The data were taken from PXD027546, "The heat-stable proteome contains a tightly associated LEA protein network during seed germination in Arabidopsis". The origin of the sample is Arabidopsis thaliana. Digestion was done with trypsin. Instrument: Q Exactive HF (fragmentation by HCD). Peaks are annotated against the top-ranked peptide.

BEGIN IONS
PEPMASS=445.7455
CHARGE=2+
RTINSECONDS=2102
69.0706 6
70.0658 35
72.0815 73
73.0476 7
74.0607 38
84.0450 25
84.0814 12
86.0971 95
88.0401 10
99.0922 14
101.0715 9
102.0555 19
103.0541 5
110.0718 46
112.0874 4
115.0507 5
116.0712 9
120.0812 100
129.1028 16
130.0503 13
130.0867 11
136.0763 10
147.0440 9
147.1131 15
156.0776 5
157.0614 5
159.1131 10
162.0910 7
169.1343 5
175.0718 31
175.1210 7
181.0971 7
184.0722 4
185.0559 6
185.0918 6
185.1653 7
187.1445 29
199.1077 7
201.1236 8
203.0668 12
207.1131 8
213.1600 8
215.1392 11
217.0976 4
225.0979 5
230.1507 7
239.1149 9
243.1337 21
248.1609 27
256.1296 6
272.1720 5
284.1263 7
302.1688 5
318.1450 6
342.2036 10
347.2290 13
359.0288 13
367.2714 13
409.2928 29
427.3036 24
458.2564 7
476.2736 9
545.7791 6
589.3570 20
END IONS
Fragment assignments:
mz,ion
147.1131,y1
248.1609,y2
347.2290,y3
476.2736,y4
589.3570,y5
203.0668,b2
129.1028,y1-H2O
130.0867,y1-NH3
230.1507,y2-H2O
185.0559,b2-H2O
284.1263,b3-H2O
88.0401,a1
175.0718,a2
342.2036,internal VLE
72.0815,imm. V
74.0607,imm. T
84.0450,imm. E-H2O
84.0814,imm. K-NH3
86.0971,imm. L/I
102.0555,imm. E
Match: DSVLEVTK (very strong)
PTMs: none
Chemical formula: C38H67N9O15
Theoretical neutral mass: 889.4757 Da
Backbone bonds with an ion: 6 of 7
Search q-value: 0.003
Stretches of unproven order: D1-S2